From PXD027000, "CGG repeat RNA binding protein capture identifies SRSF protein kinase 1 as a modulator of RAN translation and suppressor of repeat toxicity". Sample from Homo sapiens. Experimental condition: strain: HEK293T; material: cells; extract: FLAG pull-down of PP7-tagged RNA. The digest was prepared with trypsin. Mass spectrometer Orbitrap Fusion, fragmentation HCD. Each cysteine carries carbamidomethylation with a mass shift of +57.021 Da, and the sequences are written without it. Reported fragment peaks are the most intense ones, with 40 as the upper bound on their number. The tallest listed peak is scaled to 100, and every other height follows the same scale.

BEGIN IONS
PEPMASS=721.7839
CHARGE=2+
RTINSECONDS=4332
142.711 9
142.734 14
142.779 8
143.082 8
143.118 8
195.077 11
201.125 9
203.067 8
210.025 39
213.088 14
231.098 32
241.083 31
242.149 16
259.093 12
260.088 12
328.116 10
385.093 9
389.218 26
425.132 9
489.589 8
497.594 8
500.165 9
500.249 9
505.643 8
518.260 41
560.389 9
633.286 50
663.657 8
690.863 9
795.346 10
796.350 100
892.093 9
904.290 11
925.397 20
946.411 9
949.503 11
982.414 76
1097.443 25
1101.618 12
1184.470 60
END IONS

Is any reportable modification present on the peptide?
Yes. Modification entry: a heavy SILAC label on R12.

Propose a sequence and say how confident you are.
EESDGEYDEFGR[Label:13C(6)15N(4)]
Assignment confidence: 99%

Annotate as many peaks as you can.
internal SD 203.067, a2 231.098, b2-H2O 241.083, y2 242.149, b2 259.093, internal SDG 260.088, b3-H2O 328.116, y3 389.218, b5-H2O 500.165, y4-H2O 500.249, y4 518.260, y5 633.286, y6 796.350, y7 925.397, y8 982.414, y9 1097.443, y10 1184.470

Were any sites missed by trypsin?
No.